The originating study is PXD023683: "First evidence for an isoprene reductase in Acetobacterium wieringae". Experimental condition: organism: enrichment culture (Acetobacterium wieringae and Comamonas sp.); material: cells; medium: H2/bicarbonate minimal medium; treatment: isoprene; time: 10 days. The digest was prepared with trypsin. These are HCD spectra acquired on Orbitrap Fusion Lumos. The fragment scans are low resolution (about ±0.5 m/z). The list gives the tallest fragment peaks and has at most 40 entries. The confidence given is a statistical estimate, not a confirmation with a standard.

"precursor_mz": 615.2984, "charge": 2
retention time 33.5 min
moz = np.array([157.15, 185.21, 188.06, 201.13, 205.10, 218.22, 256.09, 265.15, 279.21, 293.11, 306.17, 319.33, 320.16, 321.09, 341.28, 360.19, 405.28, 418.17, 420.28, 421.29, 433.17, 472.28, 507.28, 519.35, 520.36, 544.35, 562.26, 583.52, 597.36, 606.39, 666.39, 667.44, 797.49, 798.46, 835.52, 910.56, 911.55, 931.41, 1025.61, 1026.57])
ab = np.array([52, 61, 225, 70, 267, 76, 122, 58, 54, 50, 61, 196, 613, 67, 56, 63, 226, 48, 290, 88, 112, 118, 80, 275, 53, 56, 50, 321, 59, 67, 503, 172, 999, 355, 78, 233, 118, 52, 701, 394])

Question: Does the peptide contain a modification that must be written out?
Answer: Yes. Modification list: oxidation on M2.

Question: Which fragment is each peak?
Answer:
mz,ion
188.06,b2-NH3
201.13,y2-NH3
205.10,b2
218.22,y2
319.33,y3
320.16,b3
405.28,a4
420.28,y4
421.29,y4+i
433.17,b4
519.35,y5
520.36,y5+i
606.39,parent-H2O^2
666.39,y6
667.44,y6+i
797.49,y7
798.46,y7+i
910.56,y8
1025.61,y9
1026.57,y9+i

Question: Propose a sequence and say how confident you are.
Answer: GM(ox)DIMFVTTAK (confidence 99%)